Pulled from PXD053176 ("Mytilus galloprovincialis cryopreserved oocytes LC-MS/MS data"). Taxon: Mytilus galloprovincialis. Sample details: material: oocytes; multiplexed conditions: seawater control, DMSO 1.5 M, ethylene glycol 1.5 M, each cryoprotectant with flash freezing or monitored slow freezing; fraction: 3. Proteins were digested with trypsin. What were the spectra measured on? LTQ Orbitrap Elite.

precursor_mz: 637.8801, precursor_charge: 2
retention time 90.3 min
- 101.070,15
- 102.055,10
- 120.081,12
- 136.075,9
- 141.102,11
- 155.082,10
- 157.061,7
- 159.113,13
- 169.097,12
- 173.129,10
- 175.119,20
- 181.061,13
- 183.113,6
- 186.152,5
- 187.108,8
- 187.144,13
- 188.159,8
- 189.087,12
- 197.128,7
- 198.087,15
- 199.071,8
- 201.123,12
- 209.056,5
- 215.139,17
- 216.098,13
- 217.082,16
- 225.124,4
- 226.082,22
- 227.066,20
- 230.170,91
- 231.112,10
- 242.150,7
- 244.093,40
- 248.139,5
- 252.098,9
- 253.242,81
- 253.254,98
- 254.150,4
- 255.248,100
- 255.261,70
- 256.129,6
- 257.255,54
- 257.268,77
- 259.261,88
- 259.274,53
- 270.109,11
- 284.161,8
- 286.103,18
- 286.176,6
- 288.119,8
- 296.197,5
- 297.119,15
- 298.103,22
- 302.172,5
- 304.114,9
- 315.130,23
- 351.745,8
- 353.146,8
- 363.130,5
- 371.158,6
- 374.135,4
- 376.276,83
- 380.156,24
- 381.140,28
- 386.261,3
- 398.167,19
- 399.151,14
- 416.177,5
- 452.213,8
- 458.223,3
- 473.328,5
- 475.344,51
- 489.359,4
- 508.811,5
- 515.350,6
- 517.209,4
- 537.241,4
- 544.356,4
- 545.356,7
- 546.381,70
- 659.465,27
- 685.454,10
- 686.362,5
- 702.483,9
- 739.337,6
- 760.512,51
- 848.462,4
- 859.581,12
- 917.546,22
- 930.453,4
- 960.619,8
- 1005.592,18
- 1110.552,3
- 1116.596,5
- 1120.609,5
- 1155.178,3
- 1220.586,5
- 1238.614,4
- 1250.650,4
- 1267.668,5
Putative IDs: {"QDATVTLAVK(tmt)": "99%"}
Modifications: a TMT 6/10/11-plex tag on K10 | Mass error: +0.9 ppm | Share of listed intensity explained: 35% | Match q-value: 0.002 | Source protein: Obscurin-RhoGEF (MGAL_10B050380, A0A8B6D3Z8) | Position in protein: 2524-2533
Explained peaks:
230.170 → tag ion
376.276 → y1+
546.381 → y3+
475.344 → y2+
760.512 → y5+
244.093 → b2+
659.465 → y4+
315.130 → b3+
298.103 → b3-NH3+
226.082 → b2-H2O+
227.066 → b2-NH3+
398.167 → b4-H2O+
101.070 → a1+
297.119 → b3-H2O+
399.151 → b4-NH3+
216.098 → a2+
859.581 → y6+
270.109 → int. DAT-H2O
288.119 → int. DAT
284.161 → int. TVT-H2O
960.619 → y7+
286.176 → int. TLA
416.177 → b4+
302.172 → int. TVT